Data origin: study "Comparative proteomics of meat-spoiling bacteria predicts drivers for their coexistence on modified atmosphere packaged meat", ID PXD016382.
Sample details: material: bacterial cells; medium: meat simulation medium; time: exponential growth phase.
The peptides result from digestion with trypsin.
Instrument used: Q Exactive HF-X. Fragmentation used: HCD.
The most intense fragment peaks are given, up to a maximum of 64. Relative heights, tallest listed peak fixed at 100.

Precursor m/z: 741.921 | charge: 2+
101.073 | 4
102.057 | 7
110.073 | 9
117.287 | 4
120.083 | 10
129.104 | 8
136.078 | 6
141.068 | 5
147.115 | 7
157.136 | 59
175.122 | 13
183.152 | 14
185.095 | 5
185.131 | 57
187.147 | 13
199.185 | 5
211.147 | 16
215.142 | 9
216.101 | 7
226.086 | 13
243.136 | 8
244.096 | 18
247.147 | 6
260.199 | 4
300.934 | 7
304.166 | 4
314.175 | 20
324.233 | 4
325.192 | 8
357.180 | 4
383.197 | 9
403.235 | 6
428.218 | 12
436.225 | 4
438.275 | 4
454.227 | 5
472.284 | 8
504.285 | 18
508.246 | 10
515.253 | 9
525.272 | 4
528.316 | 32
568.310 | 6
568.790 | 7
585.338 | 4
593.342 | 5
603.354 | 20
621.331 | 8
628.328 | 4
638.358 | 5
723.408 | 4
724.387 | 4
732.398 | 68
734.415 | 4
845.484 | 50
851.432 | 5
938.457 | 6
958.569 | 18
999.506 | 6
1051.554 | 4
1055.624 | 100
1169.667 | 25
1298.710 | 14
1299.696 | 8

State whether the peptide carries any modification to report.
No, none.

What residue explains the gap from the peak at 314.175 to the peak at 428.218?
The interval measures 114.043 and matches asparagine (N), residue mass 114.043.

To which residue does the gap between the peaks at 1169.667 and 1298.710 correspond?
Subtraction gives 129.043, which matches the residue mass of glutamate (E) (129.043).

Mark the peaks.
y1 = 175.12; y2 = 304.17; y3 = 403.24; y4 = 504.29; y5 = 603.35; y6 = 732.40; y7 = 845.48; y8 = 958.57; y9 = 1055.62; y9++ = 528.32; y10 = 1169.67; y10++ = 585.34; y11 = 1298.71; b2 = 185.13; b3 = 314.18; b4 = 428.22; b5 = 525.27; b6 = 638.36; b5-NH3 = 508.25; b6-NH3 = 621.33; b7-NH3 = 734.42; a2 = 157.14; int. PL-CO = 183.15; int. PL = 211.15; int. LE-CO = 215.14; int. EN-CO = 216.10; int. EN-H2O = 226.09; int. LE = 243.14; int. EN = 244.10; int. PLI = 324.23; int. NPL = 325.19; int. LEN = 357.18; int. NPLI = 438.28; imm. E = 102.06

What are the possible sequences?
* ALENPLIEVTVER: secure, 99%

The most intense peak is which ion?
m/z 1055.624 is due to y9, that is, the last 9 residues (PLIEVTVER), charge 1+.

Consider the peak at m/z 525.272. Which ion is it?
m/z 525.272: b5, the first 5 residues (ALENP), charge 1+.